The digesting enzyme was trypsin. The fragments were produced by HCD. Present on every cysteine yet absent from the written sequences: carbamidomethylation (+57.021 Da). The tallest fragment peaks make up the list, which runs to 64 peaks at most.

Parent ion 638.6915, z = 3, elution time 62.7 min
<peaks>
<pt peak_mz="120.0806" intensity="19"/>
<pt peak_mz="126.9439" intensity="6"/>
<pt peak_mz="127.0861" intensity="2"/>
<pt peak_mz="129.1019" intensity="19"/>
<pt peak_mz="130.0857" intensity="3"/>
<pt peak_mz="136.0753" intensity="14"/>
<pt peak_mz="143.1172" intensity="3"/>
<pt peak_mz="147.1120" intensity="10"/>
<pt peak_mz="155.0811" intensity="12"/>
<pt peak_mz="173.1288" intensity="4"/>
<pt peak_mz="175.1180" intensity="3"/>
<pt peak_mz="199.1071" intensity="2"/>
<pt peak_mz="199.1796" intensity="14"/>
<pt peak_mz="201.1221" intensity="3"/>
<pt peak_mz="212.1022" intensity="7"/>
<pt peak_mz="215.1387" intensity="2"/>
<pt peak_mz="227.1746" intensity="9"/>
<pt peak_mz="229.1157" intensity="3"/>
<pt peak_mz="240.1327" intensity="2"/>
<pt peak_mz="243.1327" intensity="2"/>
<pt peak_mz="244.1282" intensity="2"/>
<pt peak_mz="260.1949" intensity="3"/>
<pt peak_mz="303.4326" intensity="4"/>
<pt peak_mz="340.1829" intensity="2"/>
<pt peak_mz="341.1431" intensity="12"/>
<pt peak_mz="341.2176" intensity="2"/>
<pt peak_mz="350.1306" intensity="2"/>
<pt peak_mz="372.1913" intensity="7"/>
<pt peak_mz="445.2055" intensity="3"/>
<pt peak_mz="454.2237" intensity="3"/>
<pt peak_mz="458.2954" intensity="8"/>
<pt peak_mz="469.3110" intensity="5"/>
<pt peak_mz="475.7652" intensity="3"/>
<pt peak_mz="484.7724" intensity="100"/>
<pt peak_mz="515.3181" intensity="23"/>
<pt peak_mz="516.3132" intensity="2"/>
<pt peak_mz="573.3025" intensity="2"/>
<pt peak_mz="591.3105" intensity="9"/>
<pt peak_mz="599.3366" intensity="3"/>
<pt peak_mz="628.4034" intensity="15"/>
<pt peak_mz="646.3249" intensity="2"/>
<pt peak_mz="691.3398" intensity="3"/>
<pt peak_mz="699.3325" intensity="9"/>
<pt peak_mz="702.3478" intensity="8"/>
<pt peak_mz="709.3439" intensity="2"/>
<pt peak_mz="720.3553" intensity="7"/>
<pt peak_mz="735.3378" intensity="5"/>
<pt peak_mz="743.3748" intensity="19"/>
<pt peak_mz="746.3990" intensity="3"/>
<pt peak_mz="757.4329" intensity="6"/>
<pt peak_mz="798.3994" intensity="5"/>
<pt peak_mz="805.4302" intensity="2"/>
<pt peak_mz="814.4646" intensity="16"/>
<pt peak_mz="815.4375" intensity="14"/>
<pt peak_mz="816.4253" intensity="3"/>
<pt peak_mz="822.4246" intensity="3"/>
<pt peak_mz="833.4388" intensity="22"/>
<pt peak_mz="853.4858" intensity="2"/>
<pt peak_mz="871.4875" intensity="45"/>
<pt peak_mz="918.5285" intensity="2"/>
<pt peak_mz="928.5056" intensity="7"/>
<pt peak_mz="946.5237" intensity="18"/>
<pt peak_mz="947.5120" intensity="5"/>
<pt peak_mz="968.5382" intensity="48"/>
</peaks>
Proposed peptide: ILEKDFSLPGGELGPTLK (confidence 0.99)
Modifications: none
Molecular formula: C88H144N20O27
Calculated monoisotopic mass: 1913.0510 Da
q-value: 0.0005
Protein's organism: Stylophora pistillata
Measured neutral mass: 1913.053 Da
Order not fixed by the main ion series: E3-D5, P15-T16
Fragment ions: immonium F = 120.0806, internal-PG-CO = 127.0861, y1-H2O = 129.1019, y1-NH3 = 130.0857, y1 = 147.1120, internal-PG = 155.0811, internal-SL-CO = 173.1288, internal-PT = 199.1071, a2 = 199.1796, internal-SL = 201.1221, internal-PGG = 212.1022, internal-TL = 215.1387, b2 = 227.1746, internal-LE = 243.1327, internal-KD = 244.1282, y2 = 260.1949, internal-PGGE = 341.1431, internal-DFS = 350.1306, y4 = 458.2954, y10-H2O^2+ = 475.7652, y10^2+ = 484.7724, y5 = 515.3181, b5 = 599.3366, y6 = 628.4034, b6 = 746.3990, y7 = 757.4329, y8 = 814.4646, b7 = 833.4388, y9 = 871.4875, a8 = 918.5285, b8-H2O = 928.5056, b8 = 946.5237, y10 = 968.5382